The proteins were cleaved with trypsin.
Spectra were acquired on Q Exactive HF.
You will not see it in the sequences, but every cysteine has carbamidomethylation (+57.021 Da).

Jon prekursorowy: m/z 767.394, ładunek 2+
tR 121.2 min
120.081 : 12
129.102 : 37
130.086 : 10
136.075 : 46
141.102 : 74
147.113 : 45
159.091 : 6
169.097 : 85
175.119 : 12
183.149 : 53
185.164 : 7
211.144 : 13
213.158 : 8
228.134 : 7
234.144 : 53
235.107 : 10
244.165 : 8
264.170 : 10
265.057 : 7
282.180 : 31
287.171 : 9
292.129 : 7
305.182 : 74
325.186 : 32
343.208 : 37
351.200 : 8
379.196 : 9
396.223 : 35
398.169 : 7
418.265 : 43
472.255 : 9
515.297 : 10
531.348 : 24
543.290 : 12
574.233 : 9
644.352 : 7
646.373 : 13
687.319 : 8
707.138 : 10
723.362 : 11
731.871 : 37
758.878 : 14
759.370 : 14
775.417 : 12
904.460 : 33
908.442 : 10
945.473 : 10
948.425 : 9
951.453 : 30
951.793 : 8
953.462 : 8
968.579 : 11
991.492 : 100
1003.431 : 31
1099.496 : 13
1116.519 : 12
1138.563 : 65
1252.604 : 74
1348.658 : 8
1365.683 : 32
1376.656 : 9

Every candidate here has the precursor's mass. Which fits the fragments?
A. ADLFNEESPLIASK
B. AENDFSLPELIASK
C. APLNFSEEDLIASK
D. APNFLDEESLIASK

C, APLNFSEEDLIASK.

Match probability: 99%
Peak identities: [(147.113, "y1"), (234.144, "y2"), (305.182, "y3"), (418.265, "y4"), (531.348, "y5"), (646.373, "y6"), (775.417, "y7"), (904.460, "y8"), (991.492, "y9"), (1138.563, "y10"), (1252.604, "y11"), (1365.683, "y12"), (731.871, "y13^2"), (169.097, "b2"), (282.180, "b3"), (396.223, "b4"), (543.290, "b5"), (759.370, "b7"), (1003.431, "b9"), (1116.519, "b10"), (129.102, "y1-H2O"), (130.086, "y1-NH3"), (287.171, "y3-H2O"), (1348.658, "y12-NH3"), (723.362, "y13-NH3^2"), (264.170, "b3-H2O"), (379.196, "b4-NH3"), (1099.496, "b10-NH3"), (141.102, "a2"), (515.297, "a5"), (758.878, "precursor-NH3^2"), (183.149, "internal PL-CO"), (211.144, "internal PL"), (228.134, "internal LN"), (235.107, "internal FS"), (325.186, "internal PLN"), (472.255, "internal PLNF"), (120.081, "imm(F)")]